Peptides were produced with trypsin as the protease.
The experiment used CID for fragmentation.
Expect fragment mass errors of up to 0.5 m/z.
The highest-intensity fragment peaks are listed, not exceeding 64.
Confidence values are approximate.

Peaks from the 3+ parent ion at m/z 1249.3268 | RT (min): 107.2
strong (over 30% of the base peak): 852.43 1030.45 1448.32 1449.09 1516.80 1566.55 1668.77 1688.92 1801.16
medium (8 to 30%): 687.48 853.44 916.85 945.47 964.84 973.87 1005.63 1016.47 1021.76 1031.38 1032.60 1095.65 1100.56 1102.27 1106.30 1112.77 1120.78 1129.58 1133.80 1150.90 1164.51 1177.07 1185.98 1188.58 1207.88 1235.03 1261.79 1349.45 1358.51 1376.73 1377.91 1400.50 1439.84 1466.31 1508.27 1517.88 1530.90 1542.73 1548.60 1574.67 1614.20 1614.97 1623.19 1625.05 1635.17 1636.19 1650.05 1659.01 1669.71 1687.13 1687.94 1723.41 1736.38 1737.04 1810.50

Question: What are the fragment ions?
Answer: 945.47 is y9 | 1133.80 is y11 +TS | 1261.79 is y12 +Q | 1376.73 is y13 +D | 1687.94 is y16 +PTI | 1100.56 is y20^2 | 1150.90 is y21^2 +T | 1516.80 is y28^2 | 852.43 is b8 | 916.85 is b17^2 | 973.87 is b18^2 +N | 1030.45 is b19^2 +L | 1129.58 is b21^2 +PT | 1185.98 is b22^2 +I | 1736.38 is b33^2 | 964.84 is b18-H2O^2 | 1377.91 is y13 13C | 1688.92 is y16 13C

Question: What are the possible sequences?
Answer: LAVQSTDHPTALVLTRQNLPTIDQTSEEALAGVEK
Estimated confidence: 99%

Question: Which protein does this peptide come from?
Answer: Transketolase (tkt, P45694), residues 505 to 539.

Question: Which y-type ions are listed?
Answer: y9, y11, y12, y13, y16, y20, y21 and y28.